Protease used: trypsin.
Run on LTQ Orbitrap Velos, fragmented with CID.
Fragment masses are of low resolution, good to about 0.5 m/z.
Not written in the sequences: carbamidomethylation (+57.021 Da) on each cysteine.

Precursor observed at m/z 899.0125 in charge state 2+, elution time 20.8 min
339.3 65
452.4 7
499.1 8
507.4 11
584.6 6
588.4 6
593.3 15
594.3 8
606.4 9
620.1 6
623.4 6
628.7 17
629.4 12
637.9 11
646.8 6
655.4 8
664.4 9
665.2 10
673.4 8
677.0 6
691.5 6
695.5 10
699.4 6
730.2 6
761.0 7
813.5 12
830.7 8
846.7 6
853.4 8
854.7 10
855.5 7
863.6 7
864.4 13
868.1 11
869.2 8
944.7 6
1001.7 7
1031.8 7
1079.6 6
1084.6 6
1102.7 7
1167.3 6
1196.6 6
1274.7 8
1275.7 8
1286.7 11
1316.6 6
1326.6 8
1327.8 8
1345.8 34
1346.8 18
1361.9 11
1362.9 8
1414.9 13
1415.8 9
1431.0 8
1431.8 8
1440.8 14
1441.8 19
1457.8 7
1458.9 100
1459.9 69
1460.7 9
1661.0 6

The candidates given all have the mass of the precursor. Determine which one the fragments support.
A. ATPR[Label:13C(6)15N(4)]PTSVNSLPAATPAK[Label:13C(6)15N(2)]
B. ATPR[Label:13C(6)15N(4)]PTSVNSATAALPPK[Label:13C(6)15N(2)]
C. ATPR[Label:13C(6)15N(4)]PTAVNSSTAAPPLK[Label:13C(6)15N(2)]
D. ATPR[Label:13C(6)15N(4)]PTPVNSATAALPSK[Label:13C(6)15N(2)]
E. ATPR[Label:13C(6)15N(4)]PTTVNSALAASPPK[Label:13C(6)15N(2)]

It's D: ATPR[Label:13C(6)15N(4)]PTPVNSATAALPSK[Label:13C(6)15N(2)]. Matched b and y ions per candidate: 2 for A, 2 for B, 2 for C, 17 for D and 4 for E.

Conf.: 0.99
Fragment ions: 339.3 [y3] | 452.4 [y4] | 606.4 [a6] | 637.9 [b13^2+] | 673.4 [b14^2+] | 695.5 [y7] | 813.5 [b8-17] | 830.7 [b8] | 853.4 [y9] | 854.7 [y17-18^2+] | 863.6 [y17^2+] | 944.7 [b9] | 1084.6 [b11-18] | 1102.7 [b11] | 1274.7 [b13] | 1275.7 [b13 isotope] | 1327.8 [b14-18] | 1345.8 [b14] | 1346.8 [b14 isotope] | 1361.9 [y14] | 1362.9 [y14 isotope] | 1431.0 [a15] | 1440.8 [b15-18] | 1441.8 [b15-17] | 1458.9 [b15] | 1459.9 [b15 isotope]